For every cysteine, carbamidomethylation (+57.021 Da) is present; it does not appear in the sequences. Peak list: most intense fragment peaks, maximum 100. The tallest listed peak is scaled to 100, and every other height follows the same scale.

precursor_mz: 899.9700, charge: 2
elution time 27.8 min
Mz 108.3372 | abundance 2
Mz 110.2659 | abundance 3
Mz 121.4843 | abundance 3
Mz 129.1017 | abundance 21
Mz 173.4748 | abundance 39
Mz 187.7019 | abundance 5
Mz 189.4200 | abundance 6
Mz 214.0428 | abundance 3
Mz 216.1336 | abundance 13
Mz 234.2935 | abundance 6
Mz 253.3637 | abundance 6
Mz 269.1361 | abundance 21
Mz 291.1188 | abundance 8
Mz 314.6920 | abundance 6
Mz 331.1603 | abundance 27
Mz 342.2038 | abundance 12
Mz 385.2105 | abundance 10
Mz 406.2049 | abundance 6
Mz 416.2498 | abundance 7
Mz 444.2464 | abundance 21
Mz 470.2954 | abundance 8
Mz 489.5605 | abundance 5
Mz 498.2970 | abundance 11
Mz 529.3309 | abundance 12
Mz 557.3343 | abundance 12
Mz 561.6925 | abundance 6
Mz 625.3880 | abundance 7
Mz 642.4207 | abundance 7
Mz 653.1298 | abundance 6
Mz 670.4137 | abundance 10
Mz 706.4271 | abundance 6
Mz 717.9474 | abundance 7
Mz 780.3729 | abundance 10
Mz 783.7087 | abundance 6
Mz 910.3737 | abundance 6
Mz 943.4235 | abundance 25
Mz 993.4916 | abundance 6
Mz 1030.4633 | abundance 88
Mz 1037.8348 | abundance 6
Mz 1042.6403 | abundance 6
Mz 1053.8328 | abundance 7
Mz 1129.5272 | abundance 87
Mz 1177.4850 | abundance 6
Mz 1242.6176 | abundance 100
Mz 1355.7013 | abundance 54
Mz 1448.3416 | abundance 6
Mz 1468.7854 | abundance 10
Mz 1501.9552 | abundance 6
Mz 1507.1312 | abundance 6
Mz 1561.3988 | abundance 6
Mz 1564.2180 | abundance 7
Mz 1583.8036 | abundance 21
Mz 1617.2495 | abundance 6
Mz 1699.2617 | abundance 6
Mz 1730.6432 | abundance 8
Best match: SKDIILVSYCTLGSSR (prob. 0.99)
Mods: only the fixed ones; Formula: C77H131N21O26S; Monoisotopic mass: 1797.9295 Da; Share of listed intensity explained: 66%; Bonds covered: 9 of 15; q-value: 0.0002; Source protein: 3-alpha-hydroxysteroid dehydrogenase type 1 (Akr1c14, Q91WT7); Stretches of unproven order: S1-K2, C10-L12, G13-R16
Labelled peaks: 406.2049 = y4, 780.3729 = y7, 943.4235 = y8, 1030.4633 = y9, 1129.5272 = y10, 1242.6176 = y11, 1355.7013 = y12, 1468.7854 = y13, 1583.8036 = y14, 216.1336 = b2, 331.1603 = b3, 444.2464 = b4, 557.3343 = b5, 670.4137 = b6, 416.2498 = a4, 529.3309 = a5, 642.4207 = a6, 342.2038 = DII internal, 470.2954 = KDII internal

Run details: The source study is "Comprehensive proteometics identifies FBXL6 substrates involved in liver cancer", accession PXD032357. Organism of origin: Mus musculus. Experimental condition: material: liver tissue; health: tumour-adjacent tissue. Proteins were subjected to digestion with trypsin. The instrument was Orbitrap Fusion, and the fragmentation method was HCD.